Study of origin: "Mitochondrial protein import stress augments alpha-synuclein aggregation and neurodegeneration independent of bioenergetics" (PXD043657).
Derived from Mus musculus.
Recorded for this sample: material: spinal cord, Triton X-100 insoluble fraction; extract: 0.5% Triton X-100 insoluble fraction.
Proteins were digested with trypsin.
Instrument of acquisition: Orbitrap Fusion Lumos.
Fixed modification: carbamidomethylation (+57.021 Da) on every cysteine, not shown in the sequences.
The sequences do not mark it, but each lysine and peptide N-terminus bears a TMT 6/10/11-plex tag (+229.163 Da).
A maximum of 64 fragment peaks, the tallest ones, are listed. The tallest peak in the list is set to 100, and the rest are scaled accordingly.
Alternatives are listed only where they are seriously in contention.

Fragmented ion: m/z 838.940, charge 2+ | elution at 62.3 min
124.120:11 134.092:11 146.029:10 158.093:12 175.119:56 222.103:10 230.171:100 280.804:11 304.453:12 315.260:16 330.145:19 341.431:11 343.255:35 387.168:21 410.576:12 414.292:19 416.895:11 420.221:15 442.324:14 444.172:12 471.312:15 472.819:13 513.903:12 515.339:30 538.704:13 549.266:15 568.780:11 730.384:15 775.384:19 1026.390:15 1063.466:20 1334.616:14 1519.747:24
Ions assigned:
mz,ion
175.119,y1 +R
420.221,y4 +SAS
549.266,y5 +E
1063.466,y10
1334.616,y13 +ATV
343.255,b1 +L
414.292,b2 +A
515.339,b3 +T
158.093,y1-NH3
315.260,a1
444.172,internal QGEE
230.171,whole tag
Top hit: LATVAQGEEESASR
Match probability: 99%
Formula: C66[13C]4H118N19[15N]O27
Cleavages seen: 7 of 13
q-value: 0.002
Neutral mass: 1675.865 Da
Stretches of unproven order: A5-E9, S11-S13